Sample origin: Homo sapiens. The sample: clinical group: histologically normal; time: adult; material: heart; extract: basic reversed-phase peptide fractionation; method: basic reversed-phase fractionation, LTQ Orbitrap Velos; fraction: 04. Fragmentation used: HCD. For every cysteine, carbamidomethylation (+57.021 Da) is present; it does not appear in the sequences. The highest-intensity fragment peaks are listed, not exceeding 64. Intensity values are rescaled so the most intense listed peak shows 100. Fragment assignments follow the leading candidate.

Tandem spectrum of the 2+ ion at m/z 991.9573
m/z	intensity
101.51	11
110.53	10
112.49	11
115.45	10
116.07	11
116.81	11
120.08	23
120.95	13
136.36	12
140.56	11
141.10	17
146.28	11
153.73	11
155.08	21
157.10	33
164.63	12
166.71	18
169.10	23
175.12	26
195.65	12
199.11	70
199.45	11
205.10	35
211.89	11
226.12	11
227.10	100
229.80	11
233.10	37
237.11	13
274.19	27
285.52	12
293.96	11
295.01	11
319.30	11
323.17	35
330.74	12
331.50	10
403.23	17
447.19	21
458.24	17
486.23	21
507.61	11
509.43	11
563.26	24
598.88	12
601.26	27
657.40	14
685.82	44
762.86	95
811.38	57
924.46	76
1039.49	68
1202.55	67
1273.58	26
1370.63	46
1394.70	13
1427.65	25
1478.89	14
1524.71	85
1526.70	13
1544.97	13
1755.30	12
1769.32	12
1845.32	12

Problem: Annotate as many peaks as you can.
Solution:
y1 175.12
y2 274.19
y3 403.23
y4 563.26
y6 811.38
y7 924.46
y8 1039.49
y9 1202.55
y11 1370.63
y11++ 685.82
y12 1427.65
y13 1524.71
y13++ 762.86
b2 233.10
b12 1273.58
a2 205.10
int(PA-CO) 141.10
int(PG) 155.08
int(PA) 169.10
int(PE-CO) 199.11
int(GPA) 226.12
int(PE) 227.10
int(PGPA) 323.17
int(PAYD) 447.19
int(PGPAY) 486.23
int(PGPAYD) 601.26
imm F 120.08

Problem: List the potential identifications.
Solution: TMPEPGPAYDLTFCEVR 99%